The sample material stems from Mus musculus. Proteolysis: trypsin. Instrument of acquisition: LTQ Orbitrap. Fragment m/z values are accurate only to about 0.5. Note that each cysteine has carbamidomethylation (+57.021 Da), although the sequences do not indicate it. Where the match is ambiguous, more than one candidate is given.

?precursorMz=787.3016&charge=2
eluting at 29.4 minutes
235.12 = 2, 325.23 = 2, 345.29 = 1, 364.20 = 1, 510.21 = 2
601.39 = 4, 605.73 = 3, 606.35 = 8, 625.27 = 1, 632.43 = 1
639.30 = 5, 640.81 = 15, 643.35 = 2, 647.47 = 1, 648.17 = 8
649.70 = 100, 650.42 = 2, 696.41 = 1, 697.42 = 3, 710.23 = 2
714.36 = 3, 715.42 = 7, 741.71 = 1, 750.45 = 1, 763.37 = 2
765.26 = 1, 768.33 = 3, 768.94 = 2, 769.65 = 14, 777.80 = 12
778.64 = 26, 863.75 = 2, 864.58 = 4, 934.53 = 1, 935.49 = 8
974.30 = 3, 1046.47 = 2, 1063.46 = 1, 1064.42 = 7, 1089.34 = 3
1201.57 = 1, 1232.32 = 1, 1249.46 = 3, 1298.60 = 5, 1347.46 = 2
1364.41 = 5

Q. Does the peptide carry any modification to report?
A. Yes. What should be reported: a heavy SILAC label on K13.

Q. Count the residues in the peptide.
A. It contains 13 residues.

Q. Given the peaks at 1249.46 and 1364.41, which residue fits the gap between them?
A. A gap of 114.95 fits aspartate (D), residue mass 115.03.

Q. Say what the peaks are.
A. 325.23 [y3] | 864.58 [y7] | 935.49 [y8] | 1064.42 [y9] | 601.39 [y10++] | 1298.60 [y11] | 649.70 [y11++] | 510.21 [b4] | 639.30 [b5] | 1249.46 [b10] | 1364.41 [b11] | 640.81 [y11-H2O++] | 778.64 [precursor-H2O++]

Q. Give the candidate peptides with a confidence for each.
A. CDPHEATCYDDGK[+6.0201]
Assignment confidence: confident, 99%

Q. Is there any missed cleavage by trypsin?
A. Count: 0.

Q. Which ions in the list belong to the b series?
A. b4, b5, b10 and b11.

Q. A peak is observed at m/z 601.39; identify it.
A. At m/z 601.39 the ion is y10++, which denotes the last 10 residues (HEATCYDDGK), charge 2+.

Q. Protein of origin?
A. Fibronectin (Fn1, P11276), residues 2378 to 2390.